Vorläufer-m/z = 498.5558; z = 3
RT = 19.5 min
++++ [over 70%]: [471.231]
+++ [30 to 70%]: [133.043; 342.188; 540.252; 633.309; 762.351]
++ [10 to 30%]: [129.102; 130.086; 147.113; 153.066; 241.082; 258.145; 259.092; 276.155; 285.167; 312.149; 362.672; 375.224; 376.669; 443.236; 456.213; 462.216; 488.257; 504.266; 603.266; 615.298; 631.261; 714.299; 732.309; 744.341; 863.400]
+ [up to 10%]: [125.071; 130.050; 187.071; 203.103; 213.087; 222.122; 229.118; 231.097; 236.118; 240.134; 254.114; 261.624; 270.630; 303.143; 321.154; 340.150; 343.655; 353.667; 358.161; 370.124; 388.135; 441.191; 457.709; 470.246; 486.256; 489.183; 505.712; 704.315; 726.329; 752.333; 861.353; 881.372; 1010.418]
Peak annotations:
m/z 471.231: b4
m/z 633.309: y5
m/z 133.043: C(cam) immonium
m/z 342.188: b3
m/z 762.351: y6
m/z 147.113: y1
m/z 631.261: b5
m/z 258.145: y2-H2O
m/z 276.155: y2
m/z 443.236: a4
m/z 375.224: y3
m/z 863.400: y7
m/z 129.102: y1-H2O
m/z 504.266: y4
m/z 130.086: y1-NH3
m/z 259.092: int(EE)
m/z 714.299: b6-H2O
m/z 744.341: y6-H2O
m/z 615.298: y5-H2O
m/z 285.167: b2
m/z 732.309: b6
m/z 603.266: a5
m/z 241.082: int(EE-H2O)
m/z 231.097: int(TE)
m/z 229.118: int(EV)
m/z 486.256: y4-H2O
m/z 704.315: a6
m/z 370.124: int(EEE-H2O)
m/z 236.118: b4²⁺
m/z 388.135: int(EEE)
m/z 861.353: b7
m/z 358.161: int(EEV)
m/z 203.103: int(TE-CO)
m/z 489.183: int(TEEE)
m/z 340.150: int(EEV-H2O)
m/z 213.087: int(TE-H2O)
m/z 187.071: int(GE)
Peptide call: (+57.02)-RAGEC(+57.02)TEEEVEK, leaning
Measured neutral mass: 1492.646 Da

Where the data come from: The specimen is from Trichoplusia ni. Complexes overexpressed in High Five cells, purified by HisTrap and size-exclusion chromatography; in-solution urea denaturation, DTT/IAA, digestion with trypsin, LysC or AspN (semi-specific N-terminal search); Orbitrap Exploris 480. Experimental condition: strain: High Five cells; material: purified recombinant human UBR4/KCMF1/CALM1 complex with copurified insect proteins; extract: HisTrap affinity and size-exclusion purification. Digestion protease: trypsin. Run on Orbitrap Exploris 480, fragmented with HCD.